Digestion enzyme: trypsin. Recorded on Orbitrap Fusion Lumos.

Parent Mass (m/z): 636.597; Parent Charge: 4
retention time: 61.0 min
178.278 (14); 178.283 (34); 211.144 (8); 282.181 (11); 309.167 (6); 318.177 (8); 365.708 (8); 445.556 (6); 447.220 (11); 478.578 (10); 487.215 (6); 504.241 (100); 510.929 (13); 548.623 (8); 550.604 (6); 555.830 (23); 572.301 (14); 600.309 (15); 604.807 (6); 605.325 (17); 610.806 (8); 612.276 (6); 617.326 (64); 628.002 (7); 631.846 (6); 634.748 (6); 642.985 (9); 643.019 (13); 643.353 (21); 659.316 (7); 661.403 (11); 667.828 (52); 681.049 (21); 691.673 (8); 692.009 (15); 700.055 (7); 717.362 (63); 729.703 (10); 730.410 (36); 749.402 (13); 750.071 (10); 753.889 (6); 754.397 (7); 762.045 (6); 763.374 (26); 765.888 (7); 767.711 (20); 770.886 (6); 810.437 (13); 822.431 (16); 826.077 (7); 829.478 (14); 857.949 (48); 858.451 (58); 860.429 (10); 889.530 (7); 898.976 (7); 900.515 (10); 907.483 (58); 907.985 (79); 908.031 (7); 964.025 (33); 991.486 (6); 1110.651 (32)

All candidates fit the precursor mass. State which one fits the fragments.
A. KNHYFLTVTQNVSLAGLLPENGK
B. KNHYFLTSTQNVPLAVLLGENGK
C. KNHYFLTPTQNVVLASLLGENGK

KNHYFLTSTQNVPLAVLLGENGK, labeled B. In terms of matched b and y ions, the counts are 2 for A, 26 for B and 11 for C.

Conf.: 99%
Interpreted peaks:
ion	m/z
internal PL	211.144
internal PLA	282.181
y6++	309.167
y3	318.177
y7++	365.708
b11+++	445.556
y4	447.220
b12+++	478.578
y5-NH3	487.215
y5	504.241
b13+++	510.929
b14+++	548.623
y11++	555.830
b15+++	572.301
b16+++	605.325
b10++	610.806
y6	617.326
b17+++	643.019
b17+++ isotope	643.353
b11-NH3++	659.316
b11++	667.828
b12++	717.362
y7	730.410
b13++	765.888
b14++	822.431
y8	829.478
b15++	857.949
b15++ isotope	858.451
b16-NH3++	898.976
y9	900.515
b16++	907.483
b16++ isotope	907.985
b17++	964.025
y11	1110.651